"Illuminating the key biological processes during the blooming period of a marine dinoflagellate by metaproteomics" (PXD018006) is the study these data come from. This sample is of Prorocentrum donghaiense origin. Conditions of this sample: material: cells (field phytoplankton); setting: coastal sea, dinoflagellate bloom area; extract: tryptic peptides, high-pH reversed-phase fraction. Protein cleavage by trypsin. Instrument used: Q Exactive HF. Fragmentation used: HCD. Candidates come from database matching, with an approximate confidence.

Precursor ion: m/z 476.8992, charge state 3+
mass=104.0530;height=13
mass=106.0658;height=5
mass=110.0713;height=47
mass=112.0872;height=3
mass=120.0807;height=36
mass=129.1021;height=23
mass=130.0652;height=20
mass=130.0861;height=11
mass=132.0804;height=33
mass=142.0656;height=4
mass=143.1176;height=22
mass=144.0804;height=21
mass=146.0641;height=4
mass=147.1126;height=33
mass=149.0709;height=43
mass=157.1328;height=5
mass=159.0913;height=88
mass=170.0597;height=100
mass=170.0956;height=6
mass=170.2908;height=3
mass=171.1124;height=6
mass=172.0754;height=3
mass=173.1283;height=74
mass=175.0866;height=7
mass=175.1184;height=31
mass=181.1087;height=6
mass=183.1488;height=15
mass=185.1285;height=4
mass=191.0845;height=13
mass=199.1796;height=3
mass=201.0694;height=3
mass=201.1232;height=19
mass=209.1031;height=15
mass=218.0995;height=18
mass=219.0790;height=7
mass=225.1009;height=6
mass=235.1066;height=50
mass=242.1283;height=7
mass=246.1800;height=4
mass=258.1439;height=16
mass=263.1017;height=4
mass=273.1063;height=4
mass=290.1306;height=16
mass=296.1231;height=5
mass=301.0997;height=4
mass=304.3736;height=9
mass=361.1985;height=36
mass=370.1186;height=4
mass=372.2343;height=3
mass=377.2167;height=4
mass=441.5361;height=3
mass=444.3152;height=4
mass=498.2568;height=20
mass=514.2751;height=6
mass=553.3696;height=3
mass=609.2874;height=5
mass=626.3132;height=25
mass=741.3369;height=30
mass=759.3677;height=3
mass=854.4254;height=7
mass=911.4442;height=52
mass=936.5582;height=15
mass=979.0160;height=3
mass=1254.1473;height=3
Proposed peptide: WMSLGLDQHWR
Chance of being right: 0.99
Not ruled out: none found
Modifications: none | Chemical formula: C65H93N19O16S | Calculated monoisotopic mass: 1427.6768 Da | Bond coverage: 7 of 10 | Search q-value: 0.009 | Residues whose order the peaks leave open: W1-L4
Annotated peaks: 175.1184 [y1+ +R]; 361.1985 [y2+ +W]; 498.2568 [y3+ +H]; 626.3132 [y4+ +Q]; 741.3369 [y5+ +D]; 854.4254 [y6+ +L]; 911.4442 [y7+ +G]; 609.2874 [y4-NH3+]; 290.1306 [a2+]; 258.1439 [internal-SLG]; 104.0530 [immonium M]; 110.0713 [immonium H]; 112.0872 [immonium R-NH3]; 159.0913 [immonium W]